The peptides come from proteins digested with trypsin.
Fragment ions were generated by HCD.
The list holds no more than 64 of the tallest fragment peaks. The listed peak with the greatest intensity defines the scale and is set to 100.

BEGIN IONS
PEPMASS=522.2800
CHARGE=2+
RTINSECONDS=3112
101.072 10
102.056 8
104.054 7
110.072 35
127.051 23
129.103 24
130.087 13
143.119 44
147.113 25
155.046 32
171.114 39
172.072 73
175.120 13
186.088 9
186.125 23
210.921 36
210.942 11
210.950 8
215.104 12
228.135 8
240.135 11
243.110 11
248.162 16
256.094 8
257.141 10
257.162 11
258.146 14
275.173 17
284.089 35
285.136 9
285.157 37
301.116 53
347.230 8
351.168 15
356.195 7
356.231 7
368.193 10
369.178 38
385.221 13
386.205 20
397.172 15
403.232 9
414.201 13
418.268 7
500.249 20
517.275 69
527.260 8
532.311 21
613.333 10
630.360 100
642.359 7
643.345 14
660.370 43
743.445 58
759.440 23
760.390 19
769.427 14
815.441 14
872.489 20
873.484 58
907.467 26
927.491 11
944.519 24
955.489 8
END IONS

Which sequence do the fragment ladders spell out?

Precursor (2+) at m/z 522.2800: neutral mass 1042.545 Da.

y series (read from the C-terminus; start 19.018, water plus a proton):
y1 147.113: +128.095 = K
y2 275.173: +128.060 = Q
y3 403.232: +128.059 = Q
y4 517.275: +114.043 = N
y5 630.360: +113.085 = L/I
y6 743.445: +113.085 = L/I
y7 872.489: +129.044 = E
Remainder from the last y ion to MH+: 171.06 = maybe G + N; order not shown

b-ion series, N-terminus onward, starting at 1.007 (a proton):
b2 172.072: +171.065 = maybe G + N; order not shown
b3 301.116: +129.044 = E
b4 414.201: +113.085 = L/I

Putting the steps together: <gap 171.065>ELLNQQK. This is not a full sequence. Leu and Ile weigh the same, so both are written L.

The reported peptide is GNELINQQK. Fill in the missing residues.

171.065 Da is GN, whose residues add up to 171.064.
Calculated mass 1042.541 Da; observed 1042.545 Da.

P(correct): 99%
Marked peaks:
m/z 147.113: y1
m/z 275.173: y2
m/z 403.232: y3
m/z 517.275: y4
m/z 630.360: y5
m/z 743.445: y6
m/z 872.489: y7
m/z 172.072: b2
m/z 301.116: b3
m/z 414.201: b4
m/z 129.103: y1-18
m/z 130.087: y1-17
m/z 257.162: y2-18
m/z 258.146: y2-17
m/z 385.221: y3-18
m/z 386.205: y3-17
m/z 500.249: y4-17
m/z 613.333: y5-17
m/z 155.046: b2-17
m/z 284.089: b3-17
m/z 397.172: b4-17
m/z 228.135: int. IN
m/z 243.110: int. NQ
m/z 356.195: int. INQ
m/z 101.072: imm Q
m/z 102.056: imm E
Likely interfering peptide: VANVQNAVTK (2+, m/z 522.30): b2 171.114, y2 248.162, b3 285.157, y3 347.230, y4 418.268, y5 532.311, y6 660.370, y7 759.440, y8 873.484, y9 944.519